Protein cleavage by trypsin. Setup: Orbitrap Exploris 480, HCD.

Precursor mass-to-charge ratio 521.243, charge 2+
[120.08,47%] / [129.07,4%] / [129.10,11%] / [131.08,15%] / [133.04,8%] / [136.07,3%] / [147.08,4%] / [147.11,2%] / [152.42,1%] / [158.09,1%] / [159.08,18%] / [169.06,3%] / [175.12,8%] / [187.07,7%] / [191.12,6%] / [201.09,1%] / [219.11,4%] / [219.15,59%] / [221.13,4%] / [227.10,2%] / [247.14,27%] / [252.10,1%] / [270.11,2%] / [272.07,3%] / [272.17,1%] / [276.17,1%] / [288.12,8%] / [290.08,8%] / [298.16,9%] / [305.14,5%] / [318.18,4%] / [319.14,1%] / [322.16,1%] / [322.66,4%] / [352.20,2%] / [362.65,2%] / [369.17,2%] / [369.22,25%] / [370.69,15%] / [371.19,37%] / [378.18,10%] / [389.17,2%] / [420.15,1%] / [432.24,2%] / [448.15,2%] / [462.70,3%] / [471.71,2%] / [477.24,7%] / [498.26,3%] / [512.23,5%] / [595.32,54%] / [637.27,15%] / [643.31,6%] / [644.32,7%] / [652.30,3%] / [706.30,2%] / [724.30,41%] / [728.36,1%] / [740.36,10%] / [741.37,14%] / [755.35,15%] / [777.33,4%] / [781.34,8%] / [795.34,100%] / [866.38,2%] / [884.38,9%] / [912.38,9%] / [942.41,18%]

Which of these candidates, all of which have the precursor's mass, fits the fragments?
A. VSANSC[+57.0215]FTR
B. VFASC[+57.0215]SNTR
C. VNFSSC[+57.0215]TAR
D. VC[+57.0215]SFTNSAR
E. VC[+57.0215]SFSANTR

Select B (VFASC[+57.0215]SNTR). Counting the matched b and y ions gives 4 for A, 12 for B, 3 for C, 3 for D and 4 for E.

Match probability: 0.99
Explained peaks: y7 at 795.34 | a2 at 219.15 | immonium F at 120.08 | y6 at 724.30 | b2 at 247.14 | y8 at 942.41 | internal AS at 159.08 | y5 at 637.27 | internal AS-CO at 131.08 | y1 at 175.12 | immonium C(cam) at 133.04 | y4 at 477.24 | internal FA-CO at 191.12 | parent-H2O^2 at 512.23 | b3 at 318.18 | y7-H2O at 777.33 | internal FA at 219.11 | y8-H2O^2 at 462.70 | y7-H2O^2 at 389.17 | y6^2 at 362.65 | y8^2 at 471.71 | y2 at 276.17 | y5^2 at 319.14 | y1-NH3 at 158.09